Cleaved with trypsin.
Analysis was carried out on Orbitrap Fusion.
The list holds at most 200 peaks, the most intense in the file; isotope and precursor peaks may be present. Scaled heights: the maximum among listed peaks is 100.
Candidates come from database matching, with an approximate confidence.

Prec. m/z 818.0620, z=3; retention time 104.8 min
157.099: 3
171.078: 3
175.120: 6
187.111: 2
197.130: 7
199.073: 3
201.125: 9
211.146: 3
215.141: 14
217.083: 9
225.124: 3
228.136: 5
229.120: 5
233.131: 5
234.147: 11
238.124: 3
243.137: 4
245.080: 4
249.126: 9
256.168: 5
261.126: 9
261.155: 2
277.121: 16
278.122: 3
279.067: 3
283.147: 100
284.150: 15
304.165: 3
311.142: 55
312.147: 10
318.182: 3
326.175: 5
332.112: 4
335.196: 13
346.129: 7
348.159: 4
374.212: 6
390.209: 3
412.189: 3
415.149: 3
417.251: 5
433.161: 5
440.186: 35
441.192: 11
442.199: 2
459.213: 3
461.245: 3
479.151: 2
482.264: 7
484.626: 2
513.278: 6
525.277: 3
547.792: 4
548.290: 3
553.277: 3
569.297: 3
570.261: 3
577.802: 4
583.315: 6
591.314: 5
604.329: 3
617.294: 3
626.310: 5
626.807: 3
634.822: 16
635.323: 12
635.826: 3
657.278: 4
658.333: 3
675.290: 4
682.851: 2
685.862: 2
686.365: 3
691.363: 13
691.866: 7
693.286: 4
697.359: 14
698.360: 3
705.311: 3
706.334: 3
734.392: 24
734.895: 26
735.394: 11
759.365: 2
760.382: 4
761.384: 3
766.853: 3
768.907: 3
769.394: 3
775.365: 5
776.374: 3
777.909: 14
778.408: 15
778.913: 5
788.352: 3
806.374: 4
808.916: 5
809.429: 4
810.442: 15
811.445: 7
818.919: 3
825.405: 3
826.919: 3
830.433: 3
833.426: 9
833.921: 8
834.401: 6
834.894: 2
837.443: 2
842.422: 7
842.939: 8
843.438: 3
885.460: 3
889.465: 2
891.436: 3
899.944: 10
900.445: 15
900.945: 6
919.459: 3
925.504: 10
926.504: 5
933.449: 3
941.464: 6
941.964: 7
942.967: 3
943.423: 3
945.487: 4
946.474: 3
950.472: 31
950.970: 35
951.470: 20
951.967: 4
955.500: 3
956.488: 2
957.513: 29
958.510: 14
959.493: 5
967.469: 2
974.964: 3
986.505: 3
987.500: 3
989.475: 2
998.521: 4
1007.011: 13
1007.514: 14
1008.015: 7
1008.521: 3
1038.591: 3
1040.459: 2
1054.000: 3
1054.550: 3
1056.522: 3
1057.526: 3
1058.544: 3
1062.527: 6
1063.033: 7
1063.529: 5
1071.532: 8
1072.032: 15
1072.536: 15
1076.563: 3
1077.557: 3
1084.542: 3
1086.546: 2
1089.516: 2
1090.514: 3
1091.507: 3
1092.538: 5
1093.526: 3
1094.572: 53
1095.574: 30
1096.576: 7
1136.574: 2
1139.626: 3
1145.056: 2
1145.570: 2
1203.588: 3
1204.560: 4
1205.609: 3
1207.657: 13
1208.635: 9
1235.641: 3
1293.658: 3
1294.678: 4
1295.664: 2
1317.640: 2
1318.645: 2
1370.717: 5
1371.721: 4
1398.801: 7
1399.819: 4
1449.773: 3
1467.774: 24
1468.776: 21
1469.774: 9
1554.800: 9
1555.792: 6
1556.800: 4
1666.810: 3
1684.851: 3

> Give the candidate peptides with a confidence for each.
1) YFEITDESPYIHFLNTFTSK - confident

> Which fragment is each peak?
283.147 → a2
311.142 → b2
1094.572 → y9
950.970 → y16²⁺ 13C
440.186 → b3
950.472 → y16²⁺
1095.574 → y9 13C
957.513 → y8
734.895 → y12²⁺ 13C
1467.774 → y12
734.392 → y12²⁺
1468.776 → y12 13C
951.470 → y16²⁺ 13C2
277.121 → internal-FE
900.445 → y15²⁺ 13C
810.442 → y7
778.408 → y13²⁺ 13C
284.150 → a2 13C
1072.536 → y18²⁺ 13C2
1072.032 → y18²⁺ 13C
958.510 → y8 13C
215.141 → internal-IT
1007.514 → y17²⁺ 13C
777.909 → y13²⁺
697.359 → y6
1207.657 → y10
1007.011 → y17²⁺
335.196 → y3
441.192 → b3 13C
234.147 → y2
735.394 → y12²⁺ 13C2
312.147 → b2 13C
899.944 → y15²⁺
217.083 → internal-TD
249.126 → internal-TF
833.426 → y14-H2O²⁺
1554.800 → y13
261.126 → internal-PY
1469.774 → y12 13C2
833.921 → y14-H2O²⁺ 13C
1071.532 → y18²⁺
346.129 → internal-TDE
1063.033 → y18-H2O²⁺ 13C
811.445 → y7 13C
842.422 → y14²⁺
1096.576 → y9 13C2
941.964 → y16-H2O²⁺ 13C
482.264 → y4
1008.015 → y17²⁺ 13C2
197.130 → internal-IT-H2O
583.315 → y5
941.464 → y16-H2O²⁺
1555.792 → y13 13C
374.212 → internal-PYI
1062.527 → y18-H2O²⁺
900.945 → y15²⁺ 13C2
1370.717 → y11
233.131 → internal-PY-CO
1063.529 → y18-H2O²⁺ 13C2
778.913 → y13²⁺ 13C2
228.136 → internal-LN
433.161 → internal-TDES
547.792 → y9²⁺
951.967 → y16²⁺ 13C3
1371.721 → y11 13C
245.080 → internal-DE
348.159 → internal-SPY
332.112 → internal-DES
243.137 → internal-EI
1556.800 → y13 13C2
461.245 → internal-SPYI
698.360 → y6 13C
199.073 → internal-TD-H2O
1077.557 → y9-H2O 13C
604.329 → y10²⁺
1076.563 → y9-H2O
891.436 → y15-NH3²⁺
412.189 → a3
769.394 → y13-NH3²⁺
278.122 → internal-FE 13C
548.290 → y9²⁺ 13C
686.365 → y11²⁺ 13C
1449.773 → y12-H2O
459.213 → internal-EITD
225.124 → internal-EI-H2O
1008.521 → y17²⁺ 13C3
768.907 → y13-H2O²⁺
390.209 → internal-FEI
442.199 → b3 13C2
685.862 → y11²⁺

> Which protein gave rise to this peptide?
Coronin (A0A8D1S4H1), residues 323 to 342; it is shared, with other genes numbering 11.

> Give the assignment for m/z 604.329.
m/z 604.329: y10²⁺, the last 10 residues (IHFLNTFTSK), charge 2+.

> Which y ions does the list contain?
y2, y3, y4, y5, y6, y7, y8, y9, y10, y11, y12, y13, y14, y15, y16, y17 and y18.

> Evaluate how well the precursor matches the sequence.
The deviation from the calculated m/z of 818.0618 is +0.3 ppm.